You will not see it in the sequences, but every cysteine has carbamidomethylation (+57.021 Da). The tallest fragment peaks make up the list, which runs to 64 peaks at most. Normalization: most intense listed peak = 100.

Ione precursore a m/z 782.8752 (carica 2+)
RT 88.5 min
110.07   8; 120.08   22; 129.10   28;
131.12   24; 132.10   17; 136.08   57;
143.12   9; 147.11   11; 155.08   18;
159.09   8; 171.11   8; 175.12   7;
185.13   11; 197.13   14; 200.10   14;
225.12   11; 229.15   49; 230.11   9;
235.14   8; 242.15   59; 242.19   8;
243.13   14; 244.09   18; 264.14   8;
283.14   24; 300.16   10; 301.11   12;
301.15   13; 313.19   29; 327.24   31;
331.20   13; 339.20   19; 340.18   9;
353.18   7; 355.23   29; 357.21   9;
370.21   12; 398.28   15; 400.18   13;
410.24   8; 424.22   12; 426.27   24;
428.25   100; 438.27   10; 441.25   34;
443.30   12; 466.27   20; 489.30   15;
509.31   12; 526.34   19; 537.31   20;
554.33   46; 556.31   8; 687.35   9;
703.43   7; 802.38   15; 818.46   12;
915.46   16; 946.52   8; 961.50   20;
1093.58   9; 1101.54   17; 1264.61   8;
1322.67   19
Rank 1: ATQYWIDMGAPPSK
Confidence: 0.99
Monoisotopic mass: 1563.7392 Da
Precursor error: -2.1 ppm
Explained intensity: 33%
Backbone bonds with an ion: 9 of 13
Observed mass: 1563.736 Da
Annotated peaks:
129.10 y1-H2O
136.08 immonium Y
147.11 y1
155.08 b2-H2O
159.09 immonium W
283.14 b3-H2O
301.15 b3
313.19 y3-H2O
331.20 y3
353.18 internal APPS
410.24 y4-H2O
428.25 y4
556.31 y6
687.35 y7
802.38 y8
915.46 y9
1101.54 y10
1264.61 y11

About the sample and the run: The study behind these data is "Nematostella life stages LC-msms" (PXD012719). Biological source: Nematostella vectensis. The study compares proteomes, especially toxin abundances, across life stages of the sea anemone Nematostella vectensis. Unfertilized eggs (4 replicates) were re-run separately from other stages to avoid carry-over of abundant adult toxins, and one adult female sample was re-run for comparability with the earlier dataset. Proteolytic enzyme: trypsin. Spectra from Q Exactive, fragmentation method HCD.